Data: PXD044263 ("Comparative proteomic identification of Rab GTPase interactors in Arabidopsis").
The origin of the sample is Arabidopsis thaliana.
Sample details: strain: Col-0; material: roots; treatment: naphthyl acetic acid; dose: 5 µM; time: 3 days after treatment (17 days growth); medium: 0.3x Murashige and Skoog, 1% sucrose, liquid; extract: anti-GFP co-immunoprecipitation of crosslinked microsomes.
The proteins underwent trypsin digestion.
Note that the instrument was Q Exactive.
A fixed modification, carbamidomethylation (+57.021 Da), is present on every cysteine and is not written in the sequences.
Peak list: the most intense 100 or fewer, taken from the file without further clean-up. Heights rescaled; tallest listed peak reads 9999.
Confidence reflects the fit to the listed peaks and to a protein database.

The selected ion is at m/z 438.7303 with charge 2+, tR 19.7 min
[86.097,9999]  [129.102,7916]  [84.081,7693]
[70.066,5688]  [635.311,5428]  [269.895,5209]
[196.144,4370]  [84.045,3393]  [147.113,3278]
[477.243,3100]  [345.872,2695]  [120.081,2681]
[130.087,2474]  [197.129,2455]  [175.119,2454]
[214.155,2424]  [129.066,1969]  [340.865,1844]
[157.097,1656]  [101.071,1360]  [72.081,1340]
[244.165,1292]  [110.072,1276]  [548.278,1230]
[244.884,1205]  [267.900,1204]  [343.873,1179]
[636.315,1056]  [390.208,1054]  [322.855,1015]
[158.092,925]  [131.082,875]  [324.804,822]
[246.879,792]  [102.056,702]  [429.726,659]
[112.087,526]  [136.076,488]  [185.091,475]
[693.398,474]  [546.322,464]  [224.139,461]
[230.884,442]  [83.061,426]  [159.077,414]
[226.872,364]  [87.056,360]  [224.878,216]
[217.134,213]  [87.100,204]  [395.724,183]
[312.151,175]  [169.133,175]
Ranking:
- QISASSAGR: high, 99%
Formula: C34H61N13O14
Calculated monoisotopic mass: 875.4461 Da
Observed mass: 875.446 Da
Residues the ladder does not order: Q1-I2, S6-G8
Ions assigned: y1 = 175.119, y4 = 390.208, y5 = 477.243, y6 = 548.278, y7 = 635.311, y1-NH3 = 158.092, b2-H2O = 224.139, b3-NH3 = 312.151, a1 = 101.071, a2 = 214.155, parent-H2O^2+ = 429.726, imm. Q-NH3 = 84.045, imm. L/I = 86.097, imm. R-NH3 = 112.087, imm. L/I 13C = 87.100, y7 13C = 636.315